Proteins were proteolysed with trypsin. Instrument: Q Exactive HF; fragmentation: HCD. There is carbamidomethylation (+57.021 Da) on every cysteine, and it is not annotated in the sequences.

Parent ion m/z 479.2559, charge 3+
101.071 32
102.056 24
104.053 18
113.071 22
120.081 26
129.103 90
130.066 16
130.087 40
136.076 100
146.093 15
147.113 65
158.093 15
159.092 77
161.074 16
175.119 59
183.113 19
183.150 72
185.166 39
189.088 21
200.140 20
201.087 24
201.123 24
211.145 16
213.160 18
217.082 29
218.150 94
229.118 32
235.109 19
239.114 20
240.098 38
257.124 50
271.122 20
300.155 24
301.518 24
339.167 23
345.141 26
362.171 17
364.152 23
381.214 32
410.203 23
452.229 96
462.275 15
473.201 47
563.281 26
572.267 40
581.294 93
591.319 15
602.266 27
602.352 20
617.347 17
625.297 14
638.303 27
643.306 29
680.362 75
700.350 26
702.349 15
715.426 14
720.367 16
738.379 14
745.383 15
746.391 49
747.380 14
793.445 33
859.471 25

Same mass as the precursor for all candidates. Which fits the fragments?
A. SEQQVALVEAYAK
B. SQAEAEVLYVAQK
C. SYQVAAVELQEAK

It is A, SEQQVALVEAYAK. Totals of matched b and y ions: 11 for A, 1 for B and 2 for C.

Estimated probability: 99%
Peaks accounted for: 147.113 y1, 218.150 y2, 381.214 y3, 581.294 y5, 680.362 y6, 793.445 y7, 217.082 b2, 345.141 b3, 473.201 b4, 572.267 b5, 643.306 b6, 129.103 y1-H2O, 130.087 y1-NH3, 200.140 y2-H2O, 201.123 y2-NH3, 563.281 y5-H2O, 625.297 b6-H2O, 738.379 b7-H2O, 189.088 a2, 300.155 internal VEA, 364.152 internal EAY, 101.071 immonium Q, 102.056 immonium E, 136.076 immonium Y